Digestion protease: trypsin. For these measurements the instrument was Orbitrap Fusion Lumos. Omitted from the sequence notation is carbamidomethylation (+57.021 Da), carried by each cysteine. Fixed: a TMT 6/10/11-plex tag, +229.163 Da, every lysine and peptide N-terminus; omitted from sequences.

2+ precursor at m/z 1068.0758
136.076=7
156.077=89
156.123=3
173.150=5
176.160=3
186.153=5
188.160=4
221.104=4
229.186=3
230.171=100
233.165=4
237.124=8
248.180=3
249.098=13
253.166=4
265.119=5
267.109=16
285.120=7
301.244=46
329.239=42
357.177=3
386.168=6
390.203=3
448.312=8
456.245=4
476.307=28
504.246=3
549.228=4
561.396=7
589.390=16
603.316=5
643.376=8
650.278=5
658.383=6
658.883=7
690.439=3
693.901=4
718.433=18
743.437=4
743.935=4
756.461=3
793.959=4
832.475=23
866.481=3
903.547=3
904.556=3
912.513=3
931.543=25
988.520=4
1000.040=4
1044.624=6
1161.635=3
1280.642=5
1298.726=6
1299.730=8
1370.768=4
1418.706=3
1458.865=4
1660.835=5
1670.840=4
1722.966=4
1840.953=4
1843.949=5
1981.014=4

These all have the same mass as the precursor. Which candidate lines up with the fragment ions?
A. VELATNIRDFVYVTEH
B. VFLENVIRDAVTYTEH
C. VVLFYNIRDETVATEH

Best fit: B

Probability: 99%
Peak assignments: 230.171 cleaved tag, 156.077 y(1), 301.244 a(1), 329.239 b(1), 476.307 b(2), 931.543 b(6), 832.475 b(5), 718.433 b(4), 267.109 y(2)-H2O, 589.390 b(3), 448.312 a(2), 1299.730 b(9)-NH3 isotope, 237.124 internal-TY-CO, 285.120 y(2), 136.076 immonium Y, 658.883 b(9)++ isotope, 561.396 a(3), 1298.726 b(9)-NH3, 1044.624 b(7), 386.168 y(3), 658.383 b(9)++, 265.119 internal-TY, 650.278 y(5), 743.935 b(11)++ isotope, 456.245 internal-LENV, 743.437 b(11)++, 549.228 y(4), 693.901 b(10)++, 793.959 b(12)++, 904.556 a(6) isotope, 357.177 internal-LEN, 690.439 a(4), 903.547 a(6), 866.481 b(13)-H2O++, 504.246 internal-FLEN, 390.203 internal-FLE